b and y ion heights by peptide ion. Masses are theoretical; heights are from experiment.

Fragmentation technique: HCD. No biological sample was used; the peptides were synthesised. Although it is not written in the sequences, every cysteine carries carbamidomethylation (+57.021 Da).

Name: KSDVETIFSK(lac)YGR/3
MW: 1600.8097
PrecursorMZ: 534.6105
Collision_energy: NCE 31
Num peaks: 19
166.08 2 b(3)^2
232.14 21 y(2)
331.16 4 b(3)
395.20 58 y(3)
415.21 20 y(6)^2
430.23 8 b(4)
471.76 1 y(7)^2
559.27 20 b(5)
595.32 35 y(4)
604.31 3 b(10)^2
660.32 52 b(6)
682.35 100 y(5)
693.85 2 y(11)^2
714.36 1 b(12)^2
773.40 33 b(7)
829.42 88 y(6)
942.50 11 y(7)
1172.59 1 y(9)
1207.62 1 b(10)

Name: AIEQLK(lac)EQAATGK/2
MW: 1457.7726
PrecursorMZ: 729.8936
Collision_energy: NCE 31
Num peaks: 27
147.11 71 y(1)
185.13 79 b(2)
204.13 52 y(2)
288.16 8 y(6)^2
305.18 94 y(3)
314.17 48 b(3)
376.22 45 y(4)
378.22 6 b(6)^2
442.23 68 b(4)
447.26 56 y(5)
452.74 3 y(8)^2
509.28 14 y(9)^2
555.31 15 b(5)
573.31 3 y(10)^2
575.31 40 y(6)
637.83 3 y(11)^2
694.38 6 y(12)^2
704.36 100 y(7)
755.43 5 b(6)
884.47 2 b(7)
904.47 93 y(8)
1012.53 8 b(8)
1017.56 66 y(9)
1083.57 2 b(9)
1145.62 18 y(10)
1154.61 1 b(10)
1274.66 31 y(11)

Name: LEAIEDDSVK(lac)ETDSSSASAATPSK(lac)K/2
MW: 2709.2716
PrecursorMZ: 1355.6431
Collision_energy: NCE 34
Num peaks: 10
243.13 37 b(2)
314.17 56 b(3)
347.23 21 y(2)
434.26 20 y(3)
531.31 100 y(4)
632.36 16 y(5)
703.40 17 y(6)
861.47 17 y(8)
1308.63 14 y(13)
1409.68 14 y(14)

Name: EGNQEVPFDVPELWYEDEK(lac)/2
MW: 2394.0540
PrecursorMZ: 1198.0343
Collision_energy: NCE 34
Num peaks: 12
301.11 19 b(3)
429.17 33 b(4)
558.22 51 b(5)
592.25 17 y(4)
657.28 17 b(6)
755.31 45 y(5)
941.39 50 y(6)
1054.47 33 y(7)
1280.57 100 y(9)
1379.64 69 y(10)
1494.66 16 y(11)
1738.78 47 y(13)

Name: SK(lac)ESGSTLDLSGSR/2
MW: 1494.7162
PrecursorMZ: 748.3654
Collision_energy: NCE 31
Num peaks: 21
175.12 16 y(1)
262.15 3 y(2)
288.16 100 b(2)
319.17 10 y(3)
406.20 17 y(4)
417.20 41 b(3)
468.24 1 y(9)^2
504.23 3 b(4)
519.29 25 y(5)
561.25 1 b(5)
634.32 22 y(6)
648.28 1 b(6)
747.40 12 y(7)
848.45 15 y(8)
935.48 14 y(9)
977.44 1 b(9)
992.50 29 y(10)
1079.53 53 y(11)
1177.56 1 b(11)
1208.58 72 y(12)
1408.69 1 y(13)